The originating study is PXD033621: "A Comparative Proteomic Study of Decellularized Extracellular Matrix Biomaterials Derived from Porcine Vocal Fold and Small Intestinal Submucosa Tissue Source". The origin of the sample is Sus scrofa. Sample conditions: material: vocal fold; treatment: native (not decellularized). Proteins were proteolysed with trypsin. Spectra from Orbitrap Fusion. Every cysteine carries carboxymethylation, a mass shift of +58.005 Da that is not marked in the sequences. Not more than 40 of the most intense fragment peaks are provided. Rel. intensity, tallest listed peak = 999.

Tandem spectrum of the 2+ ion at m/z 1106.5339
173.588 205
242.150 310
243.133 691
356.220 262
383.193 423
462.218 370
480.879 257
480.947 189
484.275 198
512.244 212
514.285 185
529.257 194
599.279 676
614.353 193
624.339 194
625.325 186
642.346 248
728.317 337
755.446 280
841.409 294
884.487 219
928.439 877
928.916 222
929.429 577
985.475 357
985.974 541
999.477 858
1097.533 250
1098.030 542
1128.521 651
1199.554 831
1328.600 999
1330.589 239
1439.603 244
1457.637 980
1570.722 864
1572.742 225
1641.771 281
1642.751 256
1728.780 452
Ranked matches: {"LELQSALEEAEASLEHEEGK": "high"}
PTMs: none
Precursor mass error: -0.5 ppm
Neutral mass: 2211.053 Da
Residues whose order the peaks leave open: L1-E2, E17-K20
Peak assignments:
mz,ion
462.22,y4
599.28,y5
728.32,y6
841.41,y7
928.44,y8
999.48,y9
1128.52,y10
1199.55,y11
1328.60,y12
1457.64,y13
1570.72,y14
1641.77,y15
1728.78,y16
928.92,y17++
985.48,y18++
243.13,b2
356.22,b3
484.28,b4
642.35,b6
884.49,b8
1439.60,y13-H2O
624.34,b6-H2O
625.33,b6-NH3
614.35,a6
1097.53,precursor-H2O++
1098.03,precursor-NH3++
242.15,int(LQ)
985.97,y18++ M+1